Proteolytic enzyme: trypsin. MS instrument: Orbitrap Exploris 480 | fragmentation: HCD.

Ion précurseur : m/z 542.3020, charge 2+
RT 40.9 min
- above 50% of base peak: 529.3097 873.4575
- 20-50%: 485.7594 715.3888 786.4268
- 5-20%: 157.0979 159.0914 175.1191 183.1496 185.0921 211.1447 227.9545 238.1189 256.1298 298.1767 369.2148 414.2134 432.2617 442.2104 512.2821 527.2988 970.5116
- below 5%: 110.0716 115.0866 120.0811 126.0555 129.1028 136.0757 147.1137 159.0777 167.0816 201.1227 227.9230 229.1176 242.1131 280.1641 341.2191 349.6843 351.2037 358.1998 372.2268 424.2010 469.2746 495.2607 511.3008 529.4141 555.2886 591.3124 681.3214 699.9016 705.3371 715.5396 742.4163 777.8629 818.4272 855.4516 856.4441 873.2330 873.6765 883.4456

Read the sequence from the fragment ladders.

Neutral mass 1082.589 Da (precursor m/z 542.3020, 2+).

The y ladder begins at 19.018 (water plus a proton) and is read from the C-terminus:
y1 175.1191: +156.1013 = R
y(n) 432.2617: +257.1426 = a gap consistent with E + K, or R + T
y(n) 529.3097: +97.0480 = P
y(n) 715.3888: +186.0791 = W
y(n) 786.4268: +71.0380 = A
y(n) 873.4575: +87.0307 = S
y(n) 970.5116: +97.0541 = P
Subtract the last y ion from the whole peptide (MH+): 113.09 = L/I

Series: b; read from: N-terminus; start: a proton (1.007):
b2 211.1447: +210.1374 = a gap consistent with L/I + P
b3 298.1767: +87.0320 = S
b4 369.2148: +71.0381 = A
b5 555.2886: +186.0738 = W

Sequence with mass gaps: LPSAWP[257.1426 Da]R. Mass does not tell L from I, so L stands for either.

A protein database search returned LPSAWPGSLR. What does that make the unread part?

257.1426: GSL, 257.138 by calculation
Total: 1082.587 Da calculated, 1082.589 Da from the precursor.

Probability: 0.99
Matched peaks:
ion	m/z
y5	529.3097
y8	873.4575
y6	715.3888
y9^2	485.7594
y7	786.4268
int. PSA	256.1298
y9	970.5116
a2	183.1496
int. PSA-18	238.1189
y1	175.1191
b2	211.1447
int. PS	185.0921
int. PSAW	442.2104
y5-17	512.2821
imm(W)	159.0914
a5	527.2988
b4	369.2148
y4	432.2617
b3	298.1767
int. PS-28	157.0979
y8-18	855.4516
int. PS-18	167.0816
b4-18	351.2037
a4	341.2191
y5-18	511.3008
b5	555.2886
y6-17^2	349.6843
int. SA	159.0777
int. PGS	242.1131
int. SL	201.1227
y6^2	358.1998
b3-18	280.1641